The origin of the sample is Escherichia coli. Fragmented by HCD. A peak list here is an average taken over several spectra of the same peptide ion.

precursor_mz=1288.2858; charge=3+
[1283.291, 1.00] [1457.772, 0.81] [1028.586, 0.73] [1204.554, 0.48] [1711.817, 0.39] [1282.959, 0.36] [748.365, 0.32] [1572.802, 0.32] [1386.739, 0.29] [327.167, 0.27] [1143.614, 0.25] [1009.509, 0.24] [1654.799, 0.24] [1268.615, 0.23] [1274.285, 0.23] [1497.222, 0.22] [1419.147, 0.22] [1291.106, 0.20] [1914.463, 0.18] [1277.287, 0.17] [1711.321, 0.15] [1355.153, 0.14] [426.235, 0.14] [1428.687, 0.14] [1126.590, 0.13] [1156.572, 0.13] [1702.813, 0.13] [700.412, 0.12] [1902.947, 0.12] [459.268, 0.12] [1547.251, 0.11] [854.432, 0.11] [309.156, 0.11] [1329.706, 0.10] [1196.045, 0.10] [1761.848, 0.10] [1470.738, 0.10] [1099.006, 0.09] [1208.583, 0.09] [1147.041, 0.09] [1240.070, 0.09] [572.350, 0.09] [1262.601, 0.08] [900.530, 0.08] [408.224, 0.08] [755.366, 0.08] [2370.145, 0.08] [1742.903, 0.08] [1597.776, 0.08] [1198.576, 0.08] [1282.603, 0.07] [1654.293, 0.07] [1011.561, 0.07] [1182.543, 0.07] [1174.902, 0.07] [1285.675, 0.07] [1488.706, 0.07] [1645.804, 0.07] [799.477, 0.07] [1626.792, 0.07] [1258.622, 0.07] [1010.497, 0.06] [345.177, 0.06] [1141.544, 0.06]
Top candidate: PT[+79.9663]TVN[+0.9840]GGTVHFKGEVVNAAC[+57.0215]AVDAGSVDQTVQLGQVR 0.35; or PTT[+79.9663]VN[+0.9840]GGTVHFKGEVVNAAC[+57.0215]AVDAGSVDQTVQLGQVR 0.35; or PTTVN[+0.9840]GGT[+79.9663]VHFKGEVVNAAC[+57.0215]AVDAGSVDQTVQLGQVR 0.10; or PTTVNGGT[+79.9663]VHFKGEVVN[+0.9840]AAC[+57.0215]AVDAGSVDQTVQLGQVR 0.05
The site of the modification is ambiguous.
Identified fragments (top candidate): 459.268 y4+, 572.350 y5+, 700.412 y6+, 799.477 y7+, 900.530 y8+, 1028.586 y9+, 1143.614 y10+, 1329.706 y12+, 1386.739 y13+, 1457.772 y14+, 1572.802 y15+, 1742.903 y17+, 1902.947 y18+, 1702.813 b33++, 1011.561 y9-NH3+, 1126.590 y10-NH3+, 1626.792 y32-NH3++, 1282.603 precursor-NH3+++